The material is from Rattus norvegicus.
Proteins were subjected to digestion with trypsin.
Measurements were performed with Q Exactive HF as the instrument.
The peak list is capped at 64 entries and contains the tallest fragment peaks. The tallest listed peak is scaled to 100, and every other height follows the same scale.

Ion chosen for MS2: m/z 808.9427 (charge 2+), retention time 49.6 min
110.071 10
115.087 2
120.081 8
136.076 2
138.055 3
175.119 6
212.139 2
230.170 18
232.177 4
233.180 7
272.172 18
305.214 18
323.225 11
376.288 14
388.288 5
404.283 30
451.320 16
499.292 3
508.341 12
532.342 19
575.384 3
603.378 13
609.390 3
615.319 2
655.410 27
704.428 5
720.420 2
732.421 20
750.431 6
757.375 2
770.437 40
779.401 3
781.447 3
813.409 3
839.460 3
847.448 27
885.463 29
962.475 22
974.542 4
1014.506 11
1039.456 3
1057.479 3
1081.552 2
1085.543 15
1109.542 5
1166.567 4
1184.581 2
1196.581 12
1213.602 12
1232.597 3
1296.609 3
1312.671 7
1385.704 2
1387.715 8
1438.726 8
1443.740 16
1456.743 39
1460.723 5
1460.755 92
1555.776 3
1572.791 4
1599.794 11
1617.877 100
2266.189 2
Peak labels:
imm F 120.081
cleaved tag 305.214
a1 376.288
b1 404.283
y1 451.320
y2 508.341
b2 532.342
a3 575.384
b3 603.378
y3 655.410
a4 704.428
b4 732.421
y4 770.437
b5 847.448
y5 885.463
b6 962.475
y6 1014.506
a7 1081.552
y7 1085.543
b7 1109.542
b8 1166.567
y8-NH3 1196.581
y8 1213.602
Best candidate: (tmtpro)-VQAEN(deam)DFGK(tmtpro), probability 0.99
Modifications: a TMTpro tag on the N-terminus, deamidation on N5 and a TMTpro tag on K9; Formula: C59[13C]14H115N13[15N]4O23; Precursor error: +0.3 ppm; Intensity explained: 45%; Cleavages seen: 8 of 8; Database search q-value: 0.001; From protein: Neurofascin (Nfasc, P97685); Measured neutral mass: 1615.871 Da